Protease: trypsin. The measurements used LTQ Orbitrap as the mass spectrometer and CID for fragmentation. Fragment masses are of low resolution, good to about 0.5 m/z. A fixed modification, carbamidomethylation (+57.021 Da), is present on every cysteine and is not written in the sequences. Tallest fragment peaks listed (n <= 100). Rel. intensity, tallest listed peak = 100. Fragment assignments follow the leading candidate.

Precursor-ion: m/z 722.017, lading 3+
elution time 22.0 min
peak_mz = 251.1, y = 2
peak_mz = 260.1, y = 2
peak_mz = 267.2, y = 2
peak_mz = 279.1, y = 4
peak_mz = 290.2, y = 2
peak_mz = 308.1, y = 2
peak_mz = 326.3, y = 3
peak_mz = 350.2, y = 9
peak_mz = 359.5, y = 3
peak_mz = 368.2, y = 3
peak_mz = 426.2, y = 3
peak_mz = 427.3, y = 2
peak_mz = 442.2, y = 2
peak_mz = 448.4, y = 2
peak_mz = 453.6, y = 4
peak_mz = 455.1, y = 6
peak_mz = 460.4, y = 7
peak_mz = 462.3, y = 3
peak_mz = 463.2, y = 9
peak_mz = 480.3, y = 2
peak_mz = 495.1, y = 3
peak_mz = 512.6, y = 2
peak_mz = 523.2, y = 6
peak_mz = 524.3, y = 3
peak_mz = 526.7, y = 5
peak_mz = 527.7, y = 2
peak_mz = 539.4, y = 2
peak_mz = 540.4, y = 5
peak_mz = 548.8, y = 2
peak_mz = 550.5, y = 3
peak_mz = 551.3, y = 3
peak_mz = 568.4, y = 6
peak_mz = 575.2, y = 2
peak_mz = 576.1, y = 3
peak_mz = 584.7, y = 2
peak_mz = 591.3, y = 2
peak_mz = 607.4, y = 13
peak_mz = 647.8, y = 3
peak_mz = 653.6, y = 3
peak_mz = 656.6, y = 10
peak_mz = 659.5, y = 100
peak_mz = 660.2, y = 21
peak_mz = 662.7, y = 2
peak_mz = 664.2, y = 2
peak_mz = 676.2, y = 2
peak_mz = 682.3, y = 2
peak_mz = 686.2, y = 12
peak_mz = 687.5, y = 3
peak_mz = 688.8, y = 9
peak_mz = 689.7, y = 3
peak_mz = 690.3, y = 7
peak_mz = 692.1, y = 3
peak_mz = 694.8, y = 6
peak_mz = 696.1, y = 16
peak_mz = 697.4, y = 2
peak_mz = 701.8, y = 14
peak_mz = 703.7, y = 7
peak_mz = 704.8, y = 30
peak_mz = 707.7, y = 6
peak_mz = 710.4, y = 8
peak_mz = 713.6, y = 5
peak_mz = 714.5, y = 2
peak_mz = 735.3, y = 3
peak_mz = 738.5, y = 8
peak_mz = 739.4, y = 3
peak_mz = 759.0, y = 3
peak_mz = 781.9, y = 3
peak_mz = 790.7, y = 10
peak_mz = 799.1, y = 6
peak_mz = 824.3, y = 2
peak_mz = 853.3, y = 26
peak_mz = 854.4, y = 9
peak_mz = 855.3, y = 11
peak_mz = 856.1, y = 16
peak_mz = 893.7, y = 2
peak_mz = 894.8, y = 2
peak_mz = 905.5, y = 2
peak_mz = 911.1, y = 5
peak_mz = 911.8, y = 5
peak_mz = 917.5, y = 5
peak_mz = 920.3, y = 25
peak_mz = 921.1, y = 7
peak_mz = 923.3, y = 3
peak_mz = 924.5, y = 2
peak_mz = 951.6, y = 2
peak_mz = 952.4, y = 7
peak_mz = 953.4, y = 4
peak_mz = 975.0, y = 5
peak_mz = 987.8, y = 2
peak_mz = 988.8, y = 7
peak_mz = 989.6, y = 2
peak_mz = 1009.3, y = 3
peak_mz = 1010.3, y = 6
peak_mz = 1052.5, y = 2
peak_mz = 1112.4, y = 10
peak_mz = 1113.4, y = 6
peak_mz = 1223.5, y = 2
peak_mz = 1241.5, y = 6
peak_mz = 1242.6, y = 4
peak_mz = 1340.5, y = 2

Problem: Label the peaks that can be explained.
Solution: 460.4 y4, 738.5 y6 +YD, 853.3 y7 +D, 952.4 y8 +V, 1112.4 y9 +C, 1241.5 y10 +E, 1340.5 y11 +V, 799.1 y13^2 +QK, 855.3 y14^2 +I, 920.3 y15^2 +E, 659.5 y16^3 +H, 688.8 y17^3 +S, 326.3 b3 +TSH, 455.1 b4 +E, 568.4 b5 +I, 696.1 b6 +Q, 923.3 b8 +KV, 1052.5 b9 +E, 656.6 b11^2 +CV, 917.5 b15^2, 704.8 b12-H2O^2, 739.4 y6 iso1, 854.4 y7 iso1, 953.4 y8 iso1, 1113.4 y9 iso1, 1242.6 y10 iso1

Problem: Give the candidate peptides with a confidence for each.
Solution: TSHEIQKVECVDYDELAK [secure, 99%]

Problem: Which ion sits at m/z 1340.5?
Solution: mz=1340.5; ion=y11; description=the last 11 residues (VECVDYDELAK), charge 1+